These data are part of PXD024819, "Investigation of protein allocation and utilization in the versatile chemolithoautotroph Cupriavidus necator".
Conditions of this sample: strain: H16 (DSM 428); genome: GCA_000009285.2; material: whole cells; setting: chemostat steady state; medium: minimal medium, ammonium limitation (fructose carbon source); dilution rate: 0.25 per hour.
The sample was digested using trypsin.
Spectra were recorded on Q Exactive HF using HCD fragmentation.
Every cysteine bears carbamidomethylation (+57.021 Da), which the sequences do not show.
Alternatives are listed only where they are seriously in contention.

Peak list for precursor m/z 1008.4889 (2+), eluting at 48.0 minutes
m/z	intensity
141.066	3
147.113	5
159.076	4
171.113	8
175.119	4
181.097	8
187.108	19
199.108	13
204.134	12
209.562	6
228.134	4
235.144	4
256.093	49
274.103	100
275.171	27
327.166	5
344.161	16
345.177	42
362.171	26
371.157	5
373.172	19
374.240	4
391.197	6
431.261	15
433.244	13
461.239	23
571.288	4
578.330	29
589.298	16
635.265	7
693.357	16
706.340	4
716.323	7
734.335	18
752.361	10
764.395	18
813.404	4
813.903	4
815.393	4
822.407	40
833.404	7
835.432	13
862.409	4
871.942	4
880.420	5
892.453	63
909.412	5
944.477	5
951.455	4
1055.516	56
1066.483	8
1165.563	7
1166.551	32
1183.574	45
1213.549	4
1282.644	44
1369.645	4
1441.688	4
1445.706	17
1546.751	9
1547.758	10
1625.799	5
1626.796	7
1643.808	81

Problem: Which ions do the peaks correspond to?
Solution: {"b2-18": 141.066, "y1": 147.113, "b2": 159.076, "internal VA": 171.113, "internal PT-18": 181.097, "y2-17": 187.108, "internal PT": 199.108, "y2": 204.134, "internal VQ": 228.134, "b3-18": 256.093, "b3": 274.103, "y3": 275.171, "internal PTY-18": 344.161, "a4": 345.177, "internal PTY": 362.171, "b4": 373.172, "y4": 374.240, "internal YVQ": 391.197, "y5": 431.261, "internal VPTY": 461.239, "y6": 578.330, "internal PTYVQ": 589.298, "y7": 693.357, "a7": 706.340, "b7-18": 716.323, "b7": 734.335, "internal PTYVQY": 752.361, "y8": 764.395, "y16-18(2+)": 813.404, "y16-18(2+) 13C": 813.903, "b8-18": 815.393, "y16(2+)": 822.407, "b8": 833.404, "y9": 835.432, "y17(2+)": 871.942, "y10": 892.453, "y11": 1055.516, "y12-18": 1165.563, "y12-17": 1166.551, "y12": 1183.574, "y13": 1282.644, "y14": 1445.706, "y15": 1546.751, "y15 13C": 1547.758, "y16-18": 1625.799, "y16-18 13C": 1626.796, "y16": 1643.808}

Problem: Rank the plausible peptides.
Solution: {"ASDVPTYVQYGAADFGVAGK": "99%"}

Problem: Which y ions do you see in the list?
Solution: y1, y2, y3, y4, y5, y6, y7, y8, y9, y10, y11, y12, y13, y14, y15, y16 and y17.

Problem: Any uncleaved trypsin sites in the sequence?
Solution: Count: 0.

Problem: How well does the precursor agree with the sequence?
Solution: Referenced to the computed m/z of 1008.4891, the error is -0.2 ppm.